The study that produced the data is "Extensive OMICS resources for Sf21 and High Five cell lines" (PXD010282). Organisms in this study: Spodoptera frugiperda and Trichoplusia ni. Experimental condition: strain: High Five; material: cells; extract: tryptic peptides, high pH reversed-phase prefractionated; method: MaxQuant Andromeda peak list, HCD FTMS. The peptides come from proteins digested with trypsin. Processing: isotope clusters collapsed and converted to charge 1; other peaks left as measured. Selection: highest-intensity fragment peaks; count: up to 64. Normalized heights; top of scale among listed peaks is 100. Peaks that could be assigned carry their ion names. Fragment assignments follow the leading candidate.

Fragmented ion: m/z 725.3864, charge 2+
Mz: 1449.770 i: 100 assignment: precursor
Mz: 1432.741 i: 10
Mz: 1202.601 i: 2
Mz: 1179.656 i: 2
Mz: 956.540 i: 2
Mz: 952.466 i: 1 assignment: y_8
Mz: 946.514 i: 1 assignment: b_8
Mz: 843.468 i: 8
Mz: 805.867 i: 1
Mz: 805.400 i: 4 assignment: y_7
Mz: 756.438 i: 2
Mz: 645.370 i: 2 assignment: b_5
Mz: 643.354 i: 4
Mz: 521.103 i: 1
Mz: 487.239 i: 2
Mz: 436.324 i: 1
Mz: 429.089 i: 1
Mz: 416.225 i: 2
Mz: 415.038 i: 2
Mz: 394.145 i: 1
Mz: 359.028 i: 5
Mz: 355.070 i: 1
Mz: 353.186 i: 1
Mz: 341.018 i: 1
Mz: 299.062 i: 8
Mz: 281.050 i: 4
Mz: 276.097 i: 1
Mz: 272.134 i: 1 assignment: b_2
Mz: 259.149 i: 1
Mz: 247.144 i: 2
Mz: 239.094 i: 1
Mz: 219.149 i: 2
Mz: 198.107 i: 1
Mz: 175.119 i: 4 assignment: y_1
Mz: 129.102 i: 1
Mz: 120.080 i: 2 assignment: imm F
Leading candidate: RDLLFPGFPTMR (probable, 90%)
PTMs: none
Elemental formula: C67H104N18O16S
Calculated monoisotopic mass: 1448.7598 Da
Explained intensity: 61%
From protein: 5'-3' exoribonuclease 1 (LOC113502334, A0A7E5WHN5)
Organism: Trichoplusia ni
Measured neutral mass: 1448.758 Da
Order not fixed by the main ion series: R1-D2, P6-F8, P9-M11